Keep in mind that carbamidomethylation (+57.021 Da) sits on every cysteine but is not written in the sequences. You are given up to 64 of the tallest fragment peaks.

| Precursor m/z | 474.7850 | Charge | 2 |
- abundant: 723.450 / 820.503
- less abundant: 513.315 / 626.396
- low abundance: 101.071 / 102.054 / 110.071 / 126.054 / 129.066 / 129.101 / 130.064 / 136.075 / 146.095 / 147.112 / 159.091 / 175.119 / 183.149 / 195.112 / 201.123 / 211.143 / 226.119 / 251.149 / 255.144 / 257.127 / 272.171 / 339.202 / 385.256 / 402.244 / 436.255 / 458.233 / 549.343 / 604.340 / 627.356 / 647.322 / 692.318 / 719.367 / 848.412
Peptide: GAPPLQLPR, probability 99%
Molecular formula: C43H73N13O11
Calculated mass: 947.5553 Da
Explained intensity: 88%
Backbone bonds with an ion: 7 of 8
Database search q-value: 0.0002
Precursor neutral mass: 947.555 Da
Stretches of unproven order: G1-A2
Annotation: 101.07 a2; 129.07 b2; 175.12 y1; 183.15 int(PL-CO); 195.11 int(PP); 211.14 int(PL); 226.12 b3; 255.14 y2-NH3; 272.17 y2; 339.20 int(PLQ); 385.26 y3; 402.24 y7-NH3 2+; 436.26 b5; 513.32 y4; 549.34 int(PPLQL); 626.40 y5; 723.45 y6; 820.50 y7

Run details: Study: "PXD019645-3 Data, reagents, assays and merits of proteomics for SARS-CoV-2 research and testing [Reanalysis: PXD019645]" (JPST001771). Experimental condition: material: cells. Peptides were produced with trypsin as the protease. Tandem mass spectra were obtained on Orbitrap Fusion Lumos.